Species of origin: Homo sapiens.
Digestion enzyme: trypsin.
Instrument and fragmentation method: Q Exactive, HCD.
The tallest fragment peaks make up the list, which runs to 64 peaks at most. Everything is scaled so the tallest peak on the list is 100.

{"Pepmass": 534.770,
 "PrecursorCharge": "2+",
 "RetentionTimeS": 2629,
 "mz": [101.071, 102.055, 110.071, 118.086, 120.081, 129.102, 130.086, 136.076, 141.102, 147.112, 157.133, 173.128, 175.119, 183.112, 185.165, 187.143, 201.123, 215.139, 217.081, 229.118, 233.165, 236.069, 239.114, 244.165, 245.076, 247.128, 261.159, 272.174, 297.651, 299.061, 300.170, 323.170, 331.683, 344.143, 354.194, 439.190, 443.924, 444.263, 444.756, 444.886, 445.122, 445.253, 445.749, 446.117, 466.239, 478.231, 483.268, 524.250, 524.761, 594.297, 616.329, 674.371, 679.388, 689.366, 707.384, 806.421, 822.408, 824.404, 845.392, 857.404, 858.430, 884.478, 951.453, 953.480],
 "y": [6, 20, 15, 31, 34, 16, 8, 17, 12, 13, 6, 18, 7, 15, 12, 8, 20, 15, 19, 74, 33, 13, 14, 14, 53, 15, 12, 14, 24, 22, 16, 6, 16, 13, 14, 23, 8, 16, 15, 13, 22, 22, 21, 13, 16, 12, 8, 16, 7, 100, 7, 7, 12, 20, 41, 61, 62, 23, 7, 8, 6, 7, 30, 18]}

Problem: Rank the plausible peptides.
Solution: HTLNQIDEV (99%)

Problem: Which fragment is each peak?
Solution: immonium Q (101.071), immonium E (102.055), immonium H (110.071), y1 (118.086), y2-18 (229.118), b2 (239.114), y2 (247.128), b5^2 (297.651), y3-18 (344.143), b6^2 (354.194), b4 (466.239), b5 (594.297), a6 (679.388), b6-18 (689.366), b6 (707.384), b7 (822.408), b8 (951.453)